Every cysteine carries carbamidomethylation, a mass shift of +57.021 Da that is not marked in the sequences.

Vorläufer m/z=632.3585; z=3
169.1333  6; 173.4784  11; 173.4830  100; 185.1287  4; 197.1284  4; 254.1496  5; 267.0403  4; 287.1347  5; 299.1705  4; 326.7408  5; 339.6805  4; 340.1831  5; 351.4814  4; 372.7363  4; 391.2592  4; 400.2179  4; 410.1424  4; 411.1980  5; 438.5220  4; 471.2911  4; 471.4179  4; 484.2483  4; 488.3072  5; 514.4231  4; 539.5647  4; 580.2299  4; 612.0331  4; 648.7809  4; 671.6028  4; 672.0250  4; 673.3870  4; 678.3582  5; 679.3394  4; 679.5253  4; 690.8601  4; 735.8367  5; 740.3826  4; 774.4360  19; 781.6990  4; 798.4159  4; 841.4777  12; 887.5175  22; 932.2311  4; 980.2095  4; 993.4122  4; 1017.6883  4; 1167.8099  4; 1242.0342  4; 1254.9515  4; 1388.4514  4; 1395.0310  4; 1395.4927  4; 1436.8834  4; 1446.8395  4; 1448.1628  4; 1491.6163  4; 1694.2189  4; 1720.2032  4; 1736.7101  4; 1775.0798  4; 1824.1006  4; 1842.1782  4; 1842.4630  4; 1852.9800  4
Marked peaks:
y4: 488.3072
y6 +NA: 673.3870
y7 +T: 774.4360
y8 +I: 887.5175
y17^2+: 841.4777
Peptide call: GGVPVGIGANSVITNAIIDK [fairly high]
PTMs: none | Explained intensity: 15% | Bond coverage: 5 of 19 | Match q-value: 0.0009 | Source protein: Glucose-1-phosphate adenylyltransferase (CHLRE_13g567950v5, A0A2K3CZF3) | Organism: Chlamydomonas reinhardtii | Stretches of unproven order: G1-V3, P4-V12, N15-A16, I17-K20

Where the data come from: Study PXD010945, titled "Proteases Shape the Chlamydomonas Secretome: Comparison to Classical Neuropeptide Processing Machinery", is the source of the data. The sample derives from Chlamydomonas reinhardtii. Sample conditions: material: soluble secretome of mating gametes; extract: SDS-PAGE gel slice, tryptic digest. The enzyme used for digestion was trypsin. Run on Orbitrap Fusion, fragmented with HCD.